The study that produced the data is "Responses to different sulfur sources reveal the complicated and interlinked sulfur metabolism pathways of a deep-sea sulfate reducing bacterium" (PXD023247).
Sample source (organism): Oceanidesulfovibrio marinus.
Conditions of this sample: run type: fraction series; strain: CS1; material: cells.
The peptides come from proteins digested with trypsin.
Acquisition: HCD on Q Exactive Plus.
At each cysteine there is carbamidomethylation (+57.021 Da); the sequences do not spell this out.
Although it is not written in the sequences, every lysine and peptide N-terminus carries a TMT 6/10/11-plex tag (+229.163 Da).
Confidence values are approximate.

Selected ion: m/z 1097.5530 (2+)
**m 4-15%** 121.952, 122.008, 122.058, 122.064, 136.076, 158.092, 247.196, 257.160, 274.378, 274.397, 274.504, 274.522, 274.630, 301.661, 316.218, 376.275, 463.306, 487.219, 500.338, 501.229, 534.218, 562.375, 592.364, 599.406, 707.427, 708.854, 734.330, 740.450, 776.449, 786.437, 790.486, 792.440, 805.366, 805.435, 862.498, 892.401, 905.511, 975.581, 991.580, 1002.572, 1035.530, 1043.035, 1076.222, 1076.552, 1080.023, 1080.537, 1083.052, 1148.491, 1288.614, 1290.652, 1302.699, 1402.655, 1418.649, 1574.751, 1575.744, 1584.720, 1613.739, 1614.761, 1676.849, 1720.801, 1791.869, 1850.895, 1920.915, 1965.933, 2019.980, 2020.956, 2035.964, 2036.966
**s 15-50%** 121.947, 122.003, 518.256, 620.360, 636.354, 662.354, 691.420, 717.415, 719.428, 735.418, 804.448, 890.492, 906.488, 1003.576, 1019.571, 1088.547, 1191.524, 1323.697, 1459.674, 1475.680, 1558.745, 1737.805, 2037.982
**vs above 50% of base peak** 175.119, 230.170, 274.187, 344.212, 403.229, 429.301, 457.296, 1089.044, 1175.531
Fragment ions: 175.12 is y1 | 274.19 is y2 | 403.23 is y3 | 518.26 is y4 | 734.33 is y6 | 805.37 is y7 | 892.40 is y8 | 1191.52 is y10 | 1418.65 is y12 | 1475.68 is y13 | 1574.75 is y14 | 1737.81 is y15 | 1850.90 is y16 | 344.21 is b1 | 457.30 is b2 | 620.36 is b3 | 719.43 is b4 | 776.45 is b5 | 890.49 is b6 | 1003.58 is b7 | 1302.70 is b9 | 1676.85 is b13 | 1791.87 is b14 | 1920.92 is b15 | 2019.98 is b16 | 158.09 is y1-NH3 | 257.16 is y2-NH3 | 501.23 is y4-NH3 | 316.22 is a1 | 429.30 is a2 | 592.36 is a3 | 862.50 is a6 | 975.58 is a7 | 1088.55 is p-H2O^2+ | 1089.04 is p-NH3^2+ | 136.08 is Y immonium | 230.17 is cleaved tag | 1575.74 is y14 13C
Possible identities: {"NIYVGNLPW[+15.9949]SASEDEVR": "favoured, 70%"}
Precursor neutral mass: 2193.091 Da